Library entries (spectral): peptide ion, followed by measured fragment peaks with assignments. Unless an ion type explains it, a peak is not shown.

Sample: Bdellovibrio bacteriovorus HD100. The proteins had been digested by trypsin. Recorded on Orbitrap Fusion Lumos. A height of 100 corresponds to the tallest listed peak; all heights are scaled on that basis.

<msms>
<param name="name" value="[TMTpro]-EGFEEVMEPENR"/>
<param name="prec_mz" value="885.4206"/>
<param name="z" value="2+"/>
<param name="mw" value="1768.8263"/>
<mz>515.258 1336.584 434.256 896.431 995.499 289.161 305.214 1255.588 874.412 876.409 498.229 1003.449 775.341 638.343</mz>
<intensity>100 57 55 52 49 48 48 42 37 31 29 23 17 15</intensity>
<assignment>"y4+" "y11+" "b1+" "b5+" "b6+" "y2+" "whole tag" "b8+" "y7+" "parent-H2O++" "y4-NH3+" "y8+" "y6+" "b3+"</assignment>
</msms>
Match confidence: 99%

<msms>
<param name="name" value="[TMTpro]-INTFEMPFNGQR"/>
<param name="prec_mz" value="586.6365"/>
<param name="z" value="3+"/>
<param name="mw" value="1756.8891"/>
<mz>718.361 633.387 120.081 532.340 418.298 849.402 909.498 621.310 780.456 615.376 978.441 359.684 474.241 605.393 175.119 390.303 701.335 305.214 359.171 457.215 277.118 752.457 881.499 544.249</mz>
<intensity>100 71 47 36 34 33 28 25 23 23 23 21 16 10 10 10 9 9 8 7 7 7 6 5</intensity>
<assignment>"y6+" "b3+" "immonium F" "b2+" "b1+" "y7+" "b5+" "y5+" "b4+" "b3-H2O+" "y8+" "y6++" "y4+" "a3+" "y1+" "a1+" "y6-NH3+" "whole tag" "int PFN" "y4-NH3+" "int FE" "a4+" "a5+" "int PFNGQ"</assignment>
</msms>
Match confidence: 99%